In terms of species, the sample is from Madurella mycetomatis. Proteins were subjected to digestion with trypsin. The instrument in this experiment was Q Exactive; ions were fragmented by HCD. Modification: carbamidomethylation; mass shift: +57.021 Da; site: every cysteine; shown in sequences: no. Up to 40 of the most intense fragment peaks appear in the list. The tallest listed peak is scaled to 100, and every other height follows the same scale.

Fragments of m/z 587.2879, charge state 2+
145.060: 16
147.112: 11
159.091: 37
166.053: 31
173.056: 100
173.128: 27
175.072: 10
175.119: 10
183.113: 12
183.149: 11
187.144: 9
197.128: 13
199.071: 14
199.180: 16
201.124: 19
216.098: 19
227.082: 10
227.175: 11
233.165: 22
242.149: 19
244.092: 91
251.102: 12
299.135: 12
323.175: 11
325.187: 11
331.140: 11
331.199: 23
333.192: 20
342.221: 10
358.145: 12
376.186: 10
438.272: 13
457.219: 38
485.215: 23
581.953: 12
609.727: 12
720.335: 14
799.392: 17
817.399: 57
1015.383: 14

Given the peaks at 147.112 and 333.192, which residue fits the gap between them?
The residue mass of tryptophan (W) is 186.079, which matches the gap of 186.080.

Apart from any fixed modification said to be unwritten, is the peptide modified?
No, none to report.

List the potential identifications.
DGAIPGSGWWK
ID confidence: 99%
Could also be: none close

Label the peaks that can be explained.
m/z 145.060: a2
m/z 147.112: y1
m/z 159.091: imm. W
m/z 173.056: b2
m/z 216.098: a3
m/z 242.149: int. GAI
m/z 244.092: b3
m/z 299.135: int. PGSG
m/z 331.140: int. SGW
m/z 333.192: y2
m/z 485.215: int. PGSGW
m/z 720.335: y6
m/z 799.392: y7-H2O
m/z 817.399: y7

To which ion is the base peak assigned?
It is b2 at m/z 173.056: the first 2 residues (DG), charge 1+.

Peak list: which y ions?
y1, y2, y6 and y7.

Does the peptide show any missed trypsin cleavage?
No, none.